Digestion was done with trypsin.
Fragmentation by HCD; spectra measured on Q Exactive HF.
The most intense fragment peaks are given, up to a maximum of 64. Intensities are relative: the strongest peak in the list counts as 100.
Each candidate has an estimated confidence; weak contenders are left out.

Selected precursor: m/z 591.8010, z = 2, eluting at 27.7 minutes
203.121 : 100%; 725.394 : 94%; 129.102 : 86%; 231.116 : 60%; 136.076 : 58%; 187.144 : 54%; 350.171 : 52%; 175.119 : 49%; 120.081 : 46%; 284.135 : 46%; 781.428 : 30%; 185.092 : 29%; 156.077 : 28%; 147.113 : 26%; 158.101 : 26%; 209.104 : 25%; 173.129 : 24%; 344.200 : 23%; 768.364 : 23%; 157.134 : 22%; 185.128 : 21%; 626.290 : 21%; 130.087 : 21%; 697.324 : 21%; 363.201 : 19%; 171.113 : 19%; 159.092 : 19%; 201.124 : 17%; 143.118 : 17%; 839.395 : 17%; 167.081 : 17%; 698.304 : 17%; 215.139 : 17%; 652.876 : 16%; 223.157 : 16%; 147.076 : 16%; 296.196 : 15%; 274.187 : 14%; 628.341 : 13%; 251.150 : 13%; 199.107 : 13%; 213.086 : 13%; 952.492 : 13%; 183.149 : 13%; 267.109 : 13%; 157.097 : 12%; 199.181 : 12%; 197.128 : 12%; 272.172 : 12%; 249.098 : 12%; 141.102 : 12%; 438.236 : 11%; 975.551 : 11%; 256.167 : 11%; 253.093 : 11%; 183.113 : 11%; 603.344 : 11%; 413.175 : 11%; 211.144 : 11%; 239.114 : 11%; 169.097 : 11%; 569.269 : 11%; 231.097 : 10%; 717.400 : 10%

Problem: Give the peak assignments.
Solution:
147.076: y1
284.135: y2
413.175: y3
569.269: y5
626.290: y6
697.324: y7
768.364: y8
839.395: y9
952.492: y10
231.116: b2
344.200: b3
267.109: y2-NH3
203.121: a2
256.167: internal LAA

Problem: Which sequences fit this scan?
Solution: MVLAAAGGVEHQ
Match probability: 99%